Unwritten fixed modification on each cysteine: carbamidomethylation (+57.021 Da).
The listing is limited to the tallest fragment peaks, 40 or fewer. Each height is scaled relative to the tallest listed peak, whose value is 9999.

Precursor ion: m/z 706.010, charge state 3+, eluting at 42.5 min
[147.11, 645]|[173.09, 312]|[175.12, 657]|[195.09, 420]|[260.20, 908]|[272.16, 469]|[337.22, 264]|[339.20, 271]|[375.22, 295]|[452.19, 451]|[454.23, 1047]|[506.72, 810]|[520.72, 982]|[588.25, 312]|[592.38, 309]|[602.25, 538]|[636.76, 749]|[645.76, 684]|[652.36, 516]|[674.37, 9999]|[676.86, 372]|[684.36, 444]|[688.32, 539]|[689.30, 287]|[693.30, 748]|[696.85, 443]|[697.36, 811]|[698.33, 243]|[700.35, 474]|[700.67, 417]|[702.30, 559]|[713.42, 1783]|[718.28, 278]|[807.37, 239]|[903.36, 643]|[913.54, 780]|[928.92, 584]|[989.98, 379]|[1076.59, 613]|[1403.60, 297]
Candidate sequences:
1) HGEQHEGQHYSIPLQDLK (0.99)
Mods: none
Calculated monoisotopic mass: 2115.0134 Da
Explained intensity: 44%
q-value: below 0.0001
Species: Mus musculus
Neutral mass: 2115.008 Da
Assigned peaks: 147.11 [y1+], 260.20 [y2+], 375.22 [y3+], 713.42 [y6+], 913.54 [y8+], 1076.59 [y9+], 989.98 [y17++], 195.09 [b2+], 452.19 [b4+], 718.28 [b6+], 903.36 [b8+], 520.72 [b9++], 602.25 [b10++], 645.76 [b11++], 1403.60 [b12+], 702.30 [b12++], 807.37 [b14++], 928.92 [b16++], 636.76 [b11-H2O++], 693.30 [b12-H2O++], 339.20 [internal-PLQ], 454.23 [internal-PLQD]

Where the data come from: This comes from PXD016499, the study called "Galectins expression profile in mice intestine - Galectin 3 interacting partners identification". Species sampled: Mus musculus. The study asks whether glycolipid- and galectin-driven (GL-Lect) endocytosis operates in mouse intestinal enterocytes. Galectins in jejunum enterocyte lysates were enriched with lactose beads and identified by MS. His-tagged galectin-3 bound to jejunum (versus PBS alone) was pulled down with Ni-NTA to identify its binding partners. The sample was digested using trypsin. Frag. method: HCD.